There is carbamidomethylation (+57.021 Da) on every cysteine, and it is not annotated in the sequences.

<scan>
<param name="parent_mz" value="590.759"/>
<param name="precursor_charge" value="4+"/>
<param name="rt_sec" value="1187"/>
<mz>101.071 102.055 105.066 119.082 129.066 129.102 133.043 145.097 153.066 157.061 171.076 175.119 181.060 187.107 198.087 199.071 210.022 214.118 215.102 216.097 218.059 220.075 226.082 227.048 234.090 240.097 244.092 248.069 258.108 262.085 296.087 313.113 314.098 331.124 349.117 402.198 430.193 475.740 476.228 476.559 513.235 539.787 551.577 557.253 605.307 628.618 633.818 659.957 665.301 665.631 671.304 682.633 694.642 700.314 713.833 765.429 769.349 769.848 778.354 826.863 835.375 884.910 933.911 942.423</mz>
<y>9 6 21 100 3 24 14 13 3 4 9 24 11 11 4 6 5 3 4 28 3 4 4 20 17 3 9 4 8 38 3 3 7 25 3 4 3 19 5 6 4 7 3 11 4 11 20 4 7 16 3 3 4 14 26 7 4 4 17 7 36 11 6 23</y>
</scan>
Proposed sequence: TCSQDVNECGMKPRPCQHR
Estimated confidence: 0.99
Competing matches: none close
Monoisotopic mass: 2359.0038 Da | Explained intensity: 60% | Backbone bonds with an ion: 12 of 18 | Organism: Homo sapiens
Peak labels:
| m/z | ion |
|---|---|
| 101.071 | imm. Q |
| 102.055 | imm. E |
| 133.043 | imm. C(cam) |
| 175.119 | y1 |
| 187.107 | internal DV-CO |
| 198.087 | internal SQ-H2O |
| 214.118 | internal VN |
| 215.102 | internal DV |
| 216.097 | internal SQ |
| 218.059 | internal CG |
| 220.075 | internal CS-CO |
| 234.090 | a2 |
| 244.092 | internal QD |
| 248.069 | internal CS |
| 262.085 | b2 |
| 313.113 | internal SQD-H2O |
| 331.124 | internal SQD |
| 349.117 | b3 |
| 430.193 | internal SQDV |
| 475.740 | y7++ |
| 476.228 | y11+++ |
| 476.559 | y11+++ isotope |
| 539.787 | y8++ |
| 557.253 | y13+++ |
| 605.307 | y9++ |
| 628.618 | y15+++ |
| 633.818 | y10++ |
| 671.304 | y16+++ |
| 700.314 | y17+++ |
| 713.833 | y11++ |
| 769.349 | y12-H2O++ |
| 769.848 | y12-NH3++ |
| 778.354 | y12++ |
| 826.863 | y13-NH3++ |
| 835.375 | y13++ |
| 884.910 | y14++ |
| 933.911 | y15-NH3++ |
| 942.423 | y15++ |

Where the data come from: The specimen is from Homo sapiens. For digestion, trypsin was used. Which fragmentation method? HCD.